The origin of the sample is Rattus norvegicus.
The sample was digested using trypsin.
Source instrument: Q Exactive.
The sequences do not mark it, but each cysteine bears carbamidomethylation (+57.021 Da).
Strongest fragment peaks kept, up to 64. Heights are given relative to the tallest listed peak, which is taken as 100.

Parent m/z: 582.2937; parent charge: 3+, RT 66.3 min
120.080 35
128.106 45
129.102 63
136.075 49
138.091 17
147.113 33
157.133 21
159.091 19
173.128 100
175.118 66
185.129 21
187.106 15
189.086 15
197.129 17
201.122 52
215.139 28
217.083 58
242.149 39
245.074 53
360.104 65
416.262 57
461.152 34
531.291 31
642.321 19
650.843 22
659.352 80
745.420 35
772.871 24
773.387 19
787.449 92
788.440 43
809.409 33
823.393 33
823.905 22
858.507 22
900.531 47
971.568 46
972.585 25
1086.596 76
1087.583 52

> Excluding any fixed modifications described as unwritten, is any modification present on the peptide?
No, none to report.

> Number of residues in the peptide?
15 residues in total.

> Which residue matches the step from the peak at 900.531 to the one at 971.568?
Between the peaks lies a gap of 71.037, matching alanine (A), for which the residue mass is 71.037.

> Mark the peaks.
internal-AL-CO	157.133
a2	173.128
y1	175.118
internal-AL	185.129
internal-TD-CO	189.086
b2	201.122
internal-TD	217.083
internal-LQ	242.149
internal-DED	360.104
y3	416.262
internal-TDED	461.152
y4	531.291
y5-NH3	642.321
y11++	650.843
y5	659.352
y13++	772.871
y6	787.449
y14++	823.393
y7	900.531
y8	971.568
y9	1086.596

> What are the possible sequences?
VTDEDVDALKQDLQR (0.99)